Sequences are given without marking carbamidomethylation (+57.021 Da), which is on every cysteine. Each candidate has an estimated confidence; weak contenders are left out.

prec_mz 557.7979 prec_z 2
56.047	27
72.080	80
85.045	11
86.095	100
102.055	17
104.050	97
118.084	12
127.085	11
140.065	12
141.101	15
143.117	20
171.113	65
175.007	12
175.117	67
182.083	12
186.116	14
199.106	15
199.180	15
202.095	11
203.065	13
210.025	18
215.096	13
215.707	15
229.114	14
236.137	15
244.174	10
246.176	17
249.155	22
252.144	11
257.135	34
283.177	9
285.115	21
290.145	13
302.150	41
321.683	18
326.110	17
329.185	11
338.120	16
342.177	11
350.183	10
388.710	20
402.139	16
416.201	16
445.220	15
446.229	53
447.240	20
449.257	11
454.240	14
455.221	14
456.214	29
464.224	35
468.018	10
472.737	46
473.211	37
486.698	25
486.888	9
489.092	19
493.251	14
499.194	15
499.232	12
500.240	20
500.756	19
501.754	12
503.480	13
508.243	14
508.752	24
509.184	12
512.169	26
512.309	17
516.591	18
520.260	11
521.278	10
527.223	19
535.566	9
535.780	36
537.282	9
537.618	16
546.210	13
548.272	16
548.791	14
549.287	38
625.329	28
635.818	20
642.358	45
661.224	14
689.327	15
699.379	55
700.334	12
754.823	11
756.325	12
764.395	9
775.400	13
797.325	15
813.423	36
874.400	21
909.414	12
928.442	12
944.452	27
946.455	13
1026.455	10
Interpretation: VAMNGPVGVDR 0.90
Modified residues: none
Formula: C46H79N15O15S
Calculated mass: 1113.5601 Da
Mass error: +19.0 ppm
Intensity explained: 38%
Protein: Small ribosomal subunit protein eS19 (rps19R, I3R5X7)
Residues: 60-70
Organism: Haloferax mediterranei
Precursor neutral mass: 1113.581 Da
Order not fixed by the main ion series: P6-V7, G8-V9
Peak annotations:
immonium V: 72.080
immonium M: 104.050
a2: 143.117
b2: 171.113
y1: 175.117
y2: 290.145
b3: 302.150
y6^2: 321.683
b4: 416.201
a5: 445.220
y4: 446.229
y9-NH3^2: 464.224
y9^2: 472.737
b5: 473.211
y10^2: 508.243
precursor-H2O^2: 548.791
y6-NH3: 625.329
y6: 642.358
y7: 699.379
y8: 813.423
y9: 944.452

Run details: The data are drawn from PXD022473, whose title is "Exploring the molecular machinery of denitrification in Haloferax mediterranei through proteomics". Species: Haloferax mediterranei ATCC 33500. The sample: strain: R-4 (ATCC 33500); material: membrane fraction (detergent micelles); genotype: wild type; treatment: anaerobic with 50 mM nitrate (denitrifying); time: 6 days anaerobic incubation; medium: 20% salt water with 0.5% yeast extract; extract: Triton X-100 solubilised membrane proteins; method: reversed-phase peptide LC, positive ESI QTOF, Auto MS/MS. Proteins were cut into peptides with trypsin. The experiment used CID for fragmentation.